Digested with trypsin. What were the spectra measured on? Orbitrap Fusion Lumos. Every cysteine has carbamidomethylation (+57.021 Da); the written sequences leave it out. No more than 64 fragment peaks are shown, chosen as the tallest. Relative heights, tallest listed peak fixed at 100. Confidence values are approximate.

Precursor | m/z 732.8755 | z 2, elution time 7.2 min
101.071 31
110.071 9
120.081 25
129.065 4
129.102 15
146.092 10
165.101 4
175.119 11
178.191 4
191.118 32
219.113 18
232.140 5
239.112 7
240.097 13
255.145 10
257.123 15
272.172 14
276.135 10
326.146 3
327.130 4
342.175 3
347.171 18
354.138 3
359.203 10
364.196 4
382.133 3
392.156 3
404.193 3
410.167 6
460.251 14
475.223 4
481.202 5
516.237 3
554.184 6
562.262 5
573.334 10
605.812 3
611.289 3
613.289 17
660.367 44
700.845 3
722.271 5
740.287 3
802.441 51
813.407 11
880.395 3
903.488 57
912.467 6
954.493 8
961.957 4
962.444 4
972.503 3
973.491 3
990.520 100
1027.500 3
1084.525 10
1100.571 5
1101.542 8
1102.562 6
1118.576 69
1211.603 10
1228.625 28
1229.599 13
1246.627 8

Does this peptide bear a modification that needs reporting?
No, none to report.

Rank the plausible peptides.
AFQQSTAASLTSPR
How sure: very high

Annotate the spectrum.
immonium Q (101.071) | immonium F (120.081) | y1 (175.119) | a2 (191.118) | b2 (219.113) | y2-NH3 (255.145) | internal-QQ (257.123) | y2 (272.172) | internal-FQ (276.135) | y3-NH3 (342.175) | b3 (347.171) | y3 (359.203) | internal-FQQ (404.193) | y4 (460.251) | b5 (562.262) | y5 (573.334) | y6 (660.367) | y8 (802.441) | y9 (903.488) | y10-H2O (972.503) | y10-NH3 (973.491) | y10 (990.520) | y11-H2O (1100.571) | y11-NH3 (1101.542) | y11 (1118.576) | y12-H2O (1228.625) | y12-NH3 (1229.599) | y12 (1246.627)

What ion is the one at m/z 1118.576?
Ion: y11. m/z: 1118.576. Corresponds to the last 11 residues (QSTAASLTSPR), charge 1+.

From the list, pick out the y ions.
y1, y2, y3, y4, y5, y6, y8, y9, y10, y11 and y12.

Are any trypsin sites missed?
The peptide contains none.